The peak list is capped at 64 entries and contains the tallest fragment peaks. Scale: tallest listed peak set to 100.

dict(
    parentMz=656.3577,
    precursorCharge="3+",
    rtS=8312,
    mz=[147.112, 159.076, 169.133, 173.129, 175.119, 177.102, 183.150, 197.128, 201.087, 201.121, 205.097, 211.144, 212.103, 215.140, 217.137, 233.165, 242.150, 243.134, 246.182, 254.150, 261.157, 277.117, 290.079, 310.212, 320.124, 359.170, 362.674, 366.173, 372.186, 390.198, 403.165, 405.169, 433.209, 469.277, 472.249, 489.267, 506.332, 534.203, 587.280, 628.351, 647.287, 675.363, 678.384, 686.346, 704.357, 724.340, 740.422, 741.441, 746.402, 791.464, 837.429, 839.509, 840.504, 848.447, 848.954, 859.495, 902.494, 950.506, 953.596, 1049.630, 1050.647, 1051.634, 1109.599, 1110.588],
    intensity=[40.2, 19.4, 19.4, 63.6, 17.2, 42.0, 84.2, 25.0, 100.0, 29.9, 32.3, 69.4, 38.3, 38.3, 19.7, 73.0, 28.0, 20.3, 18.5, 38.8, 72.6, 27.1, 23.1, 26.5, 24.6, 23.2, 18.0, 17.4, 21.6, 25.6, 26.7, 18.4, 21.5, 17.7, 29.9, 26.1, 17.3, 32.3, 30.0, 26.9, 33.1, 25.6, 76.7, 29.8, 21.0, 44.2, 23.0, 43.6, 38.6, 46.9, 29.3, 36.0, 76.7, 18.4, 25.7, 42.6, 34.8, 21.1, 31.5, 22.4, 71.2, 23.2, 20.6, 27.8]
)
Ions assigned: y(1) 147.112 | y(2) 261.157 | y(3) 390.198 | y(4) 489.267 | y(6) 675.363 | y(7) 746.402 | y(8) 859.495 | y(15)^2 848.447 | b(2) 159.076 | y(3)-18 372.186 | b(3)-18 254.150 | y(15)^2 M+1 848.954
Likeliest peptide: ASLPNFLDHIIASVVENK
Probability correct: 99%
Modifications: none
Calculated mass: 1966.0524 Da
Share of listed intensity explained: 18%
Bonds covered: 9 of 17
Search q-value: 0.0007
From protein: Lysine-specific demethylase 3B (KDM3B, Q7LBC6)
Position in protein: 1330-1347
Order not shown by the fragments: A1-S2, P4-I10, S13-V14

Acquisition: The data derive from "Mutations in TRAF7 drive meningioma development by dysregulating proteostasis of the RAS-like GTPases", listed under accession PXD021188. Organism(s): Homo sapiens. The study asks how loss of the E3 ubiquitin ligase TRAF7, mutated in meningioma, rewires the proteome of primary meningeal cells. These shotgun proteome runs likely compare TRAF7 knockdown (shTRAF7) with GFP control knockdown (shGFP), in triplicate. Experimental condition: material: primary meningeal cells; extract: tryptic digest, total proteome. Peptides were produced with trypsin as the protease. Data acquired on Q Exactive HF.